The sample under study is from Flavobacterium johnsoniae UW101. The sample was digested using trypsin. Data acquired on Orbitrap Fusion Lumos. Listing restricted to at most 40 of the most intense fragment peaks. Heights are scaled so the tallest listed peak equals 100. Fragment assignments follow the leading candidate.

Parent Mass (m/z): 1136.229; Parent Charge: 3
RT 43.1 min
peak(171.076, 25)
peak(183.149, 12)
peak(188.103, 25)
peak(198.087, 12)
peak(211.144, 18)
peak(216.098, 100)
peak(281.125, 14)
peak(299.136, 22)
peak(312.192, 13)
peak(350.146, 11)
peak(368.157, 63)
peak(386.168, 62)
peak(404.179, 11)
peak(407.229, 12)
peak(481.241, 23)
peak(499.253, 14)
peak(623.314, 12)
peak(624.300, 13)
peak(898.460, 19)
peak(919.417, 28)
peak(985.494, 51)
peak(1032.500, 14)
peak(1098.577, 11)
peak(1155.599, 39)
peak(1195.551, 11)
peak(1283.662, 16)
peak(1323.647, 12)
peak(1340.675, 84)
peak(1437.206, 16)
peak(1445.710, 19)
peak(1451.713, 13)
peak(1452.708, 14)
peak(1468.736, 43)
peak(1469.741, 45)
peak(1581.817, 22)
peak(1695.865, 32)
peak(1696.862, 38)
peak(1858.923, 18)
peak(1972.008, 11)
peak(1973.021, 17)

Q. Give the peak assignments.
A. internal LP-CO (183.15), a2 (188.10), b2-H2O (198.09), internal LP (211.14), b2 (216.10), b3-H2O (299.14), internal PLT (312.19), b4-H2O (386.17), b4 (404.18), y3 (407.23), b5-H2O (499.25), y7 (898.46), y8 (985.49), y9 (1098.58), y10 (1155.60), y11 (1283.66), y12-NH3 (1323.65), y12 (1340.68), y25-NH3++ (1437.21), y25++ (1445.71), y13-NH3 (1451.71), y13-NH3 iso1 (1452.71), y13 (1468.74), y13 iso1 (1469.74), y14 (1581.82), y15 (1695.87), y15 iso1 (1696.86), y16 (1858.92), y17 (1972.01), y17 iso1 (1973.02)

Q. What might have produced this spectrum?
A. NTTSLPLTNNTYDLYNIQGQGISGMFRPYK
Chance of being right: 0.99

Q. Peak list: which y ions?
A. y3, y7, y8, y9, y10, y11, y12, y13, y14, y15, y16, y17 and y25.

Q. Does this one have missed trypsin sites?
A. None.